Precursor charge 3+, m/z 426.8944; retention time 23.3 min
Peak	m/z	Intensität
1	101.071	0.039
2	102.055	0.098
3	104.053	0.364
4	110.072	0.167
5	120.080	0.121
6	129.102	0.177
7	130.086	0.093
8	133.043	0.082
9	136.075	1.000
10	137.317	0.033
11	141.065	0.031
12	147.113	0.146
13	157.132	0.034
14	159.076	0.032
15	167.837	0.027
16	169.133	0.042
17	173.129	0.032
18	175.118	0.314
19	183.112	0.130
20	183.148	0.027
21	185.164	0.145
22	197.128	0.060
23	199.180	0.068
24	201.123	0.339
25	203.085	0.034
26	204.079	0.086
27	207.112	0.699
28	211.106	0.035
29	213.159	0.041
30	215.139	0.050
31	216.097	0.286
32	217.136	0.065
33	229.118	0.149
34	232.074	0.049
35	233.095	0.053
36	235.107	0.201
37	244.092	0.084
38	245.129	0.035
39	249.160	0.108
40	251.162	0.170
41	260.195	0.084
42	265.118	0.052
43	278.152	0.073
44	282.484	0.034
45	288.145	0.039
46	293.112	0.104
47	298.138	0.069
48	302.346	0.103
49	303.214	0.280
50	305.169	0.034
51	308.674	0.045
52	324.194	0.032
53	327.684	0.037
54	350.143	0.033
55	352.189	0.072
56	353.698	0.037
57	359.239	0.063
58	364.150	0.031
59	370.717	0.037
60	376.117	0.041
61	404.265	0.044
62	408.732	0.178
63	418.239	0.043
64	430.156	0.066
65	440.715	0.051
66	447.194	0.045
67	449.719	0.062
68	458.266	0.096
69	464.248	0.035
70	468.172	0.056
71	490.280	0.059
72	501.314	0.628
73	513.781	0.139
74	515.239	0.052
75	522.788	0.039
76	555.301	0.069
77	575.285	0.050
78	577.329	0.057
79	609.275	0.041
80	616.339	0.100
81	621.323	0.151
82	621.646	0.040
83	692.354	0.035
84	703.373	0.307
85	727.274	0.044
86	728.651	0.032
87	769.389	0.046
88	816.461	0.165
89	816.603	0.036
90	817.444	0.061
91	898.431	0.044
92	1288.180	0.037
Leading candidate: AYEVLSDPTKR
Estimated confidence: 0.99
Could also be: n/a
PTMs: none; Theoretical neutral mass: 1277.6616 Da; Precursor error: -0.2 ppm; Bond coverage: 9 of 10; Residues whose order the peaks leave open: A1-Y2
Annotation: 175.118 -> y1, 303.214 -> y2, 404.265 -> y3, 501.314 -> y4, 251.162 -> y4++, 616.339 -> y5, 308.674 -> y5++, 703.373 -> y6, 352.189 -> y6++, 816.461 -> y7, 408.732 -> y7++, 458.266 -> y8++, 522.788 -> y9++, 235.107 -> b2, 364.150 -> b3, 513.781 -> y9-H2O++, 207.112 -> a2, 173.129 -> int. LS-CO, 183.112 -> int. LS-H2O, 185.164 -> int. VL-CO, 201.123 -> int. LS, 211.106 -> int. EV-H2O, 213.159 -> int. VL, 229.118 -> int. EV, 265.118 -> int. YE-CO, 293.112 -> int. YE, 102.055 -> imm(E), 136.075 -> imm(Y)
Looks chimeric with: C(cam)AMMAIR (2+), giving 232.074 -> b2, 359.239 -> y3, 490.280 -> y4, 621.323 -> y5, 692.354 -> y6

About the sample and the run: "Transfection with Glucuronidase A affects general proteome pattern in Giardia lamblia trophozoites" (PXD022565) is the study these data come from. The sample was sourced from Giardia duodenalis assemblage B. Recorded for this sample: strain: WBC6; material: trophozoites; genotype: wild type (untransfected); medium: modified TYI-S-33. The peptides come from proteins digested with trypsin. Acquisition: HCD on Q Exactive HF.